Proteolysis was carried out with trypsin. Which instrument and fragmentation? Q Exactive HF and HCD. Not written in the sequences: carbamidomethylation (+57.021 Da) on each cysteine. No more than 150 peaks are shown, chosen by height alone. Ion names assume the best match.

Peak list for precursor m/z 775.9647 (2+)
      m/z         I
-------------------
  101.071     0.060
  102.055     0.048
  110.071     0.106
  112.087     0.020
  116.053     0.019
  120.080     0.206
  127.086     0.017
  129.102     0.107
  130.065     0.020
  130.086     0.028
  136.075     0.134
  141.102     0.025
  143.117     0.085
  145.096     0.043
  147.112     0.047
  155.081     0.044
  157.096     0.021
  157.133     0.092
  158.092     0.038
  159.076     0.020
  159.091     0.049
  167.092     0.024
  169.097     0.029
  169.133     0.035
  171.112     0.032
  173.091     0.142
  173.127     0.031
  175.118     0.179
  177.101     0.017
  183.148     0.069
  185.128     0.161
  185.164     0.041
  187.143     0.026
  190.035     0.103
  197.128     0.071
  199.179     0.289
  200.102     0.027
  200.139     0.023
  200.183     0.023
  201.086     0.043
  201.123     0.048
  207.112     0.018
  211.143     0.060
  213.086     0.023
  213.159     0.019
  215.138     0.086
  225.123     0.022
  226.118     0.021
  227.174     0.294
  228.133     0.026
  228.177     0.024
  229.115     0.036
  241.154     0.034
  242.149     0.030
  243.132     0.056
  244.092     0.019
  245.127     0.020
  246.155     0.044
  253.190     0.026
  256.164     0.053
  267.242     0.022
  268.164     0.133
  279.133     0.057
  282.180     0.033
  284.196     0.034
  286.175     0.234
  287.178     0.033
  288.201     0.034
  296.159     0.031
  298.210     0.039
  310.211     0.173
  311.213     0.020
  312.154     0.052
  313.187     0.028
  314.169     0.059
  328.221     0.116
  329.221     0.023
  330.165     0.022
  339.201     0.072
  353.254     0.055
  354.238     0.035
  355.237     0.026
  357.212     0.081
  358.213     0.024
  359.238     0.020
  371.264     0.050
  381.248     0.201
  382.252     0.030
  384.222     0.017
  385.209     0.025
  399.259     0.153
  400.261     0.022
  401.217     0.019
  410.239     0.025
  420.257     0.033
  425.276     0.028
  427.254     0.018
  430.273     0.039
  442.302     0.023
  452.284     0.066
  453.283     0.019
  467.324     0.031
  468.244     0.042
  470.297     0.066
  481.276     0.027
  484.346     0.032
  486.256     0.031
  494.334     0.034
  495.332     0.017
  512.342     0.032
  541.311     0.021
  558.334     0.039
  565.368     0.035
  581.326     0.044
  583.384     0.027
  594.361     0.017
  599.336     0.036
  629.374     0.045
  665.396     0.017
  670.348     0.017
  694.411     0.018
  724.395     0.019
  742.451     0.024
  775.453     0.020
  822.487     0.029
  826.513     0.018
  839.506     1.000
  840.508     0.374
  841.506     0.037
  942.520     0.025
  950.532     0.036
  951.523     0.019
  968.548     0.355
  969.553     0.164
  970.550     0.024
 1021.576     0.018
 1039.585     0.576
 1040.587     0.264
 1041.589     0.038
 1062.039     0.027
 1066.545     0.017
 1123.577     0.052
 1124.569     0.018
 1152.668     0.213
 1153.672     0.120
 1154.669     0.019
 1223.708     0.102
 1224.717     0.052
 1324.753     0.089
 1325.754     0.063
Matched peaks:
175.118: y1 +R
246.155: y2 +A
359.238: y3 +L
430.273: y4 +A
558.334: y5 +Q
629.374: y6 +A
742.451: y7 +L
839.506: y8 +P
420.257: y8^2
968.548: y9 +Q[+0.9840]
1039.585: y10 +A
1152.668: y11 +L
1223.708: y12 +A
1324.753: y13 +T
227.174: b2 +LL
328.221: b3 +T
399.259: b4 +A
512.342: b5 +L
583.384: b6 +A
158.092: y1-NH3
541.311: y5-NH3
822.487: y8-NH3
951.523: y9-NH3
310.211: b3-H2O
381.248: b4-H2O
494.334: b5-H2O
565.368: b6-H2O
694.411: b7-H2O
199.179: a2
371.264: a4
484.346: a5
145.096: int. TA-CO
155.081: int. TA-H2O
157.133: int. AL-CO
173.091: int. TA
183.148: int. PL-CO
185.128: int. AL
187.143: int. LT-CO
197.128: int. LT-H2O
200.102: int. AQ
201.086: int. AQ[+0.9840]
211.143: int. PL
215.138: int. LT
256.164: int. ALA
268.164: int. LTA-H2O
282.180: int. PLA
286.175: int. LTA
313.187: int. LAQ
314.169: int. LAQ[+0.9840]
357.212: int. TALA
384.222: int. LAQA
385.209: int. ALAQ[+0.9840]
410.239: int. PLAQ
481.276: int. PLAQA
594.361: int. PLAQAL
101.071: immonium Q
112.087: immonium R-NH3
200.183: a2 iso1
228.177: b2 iso1
287.178: int. LTA iso1
311.213: b3-H2O iso1
329.221: b3 iso1
358.213: int. TALA iso1
382.252: b4-H2O iso1
400.261: b4 iso1
495.332: b5-H2O iso1
840.508: y8 iso1
841.506: y8 iso2
969.553: y9 iso1
970.550: y9 iso2
1040.587: y10 iso1
1041.589: y10 iso2
1153.672: y11 iso1
1154.669: y11 iso2
1224.717: y12 iso1
1325.754: y13 iso1
Sequences that fit:
- LLTALAQ[+0.9840]PLAQALAR, probability 0.99
Elemental formula: C70H123N19O20
Monoisotopic mass: 1549.9192 Da
Neutral mass: 1549.915 Da
Residues whose order the peaks leave open: none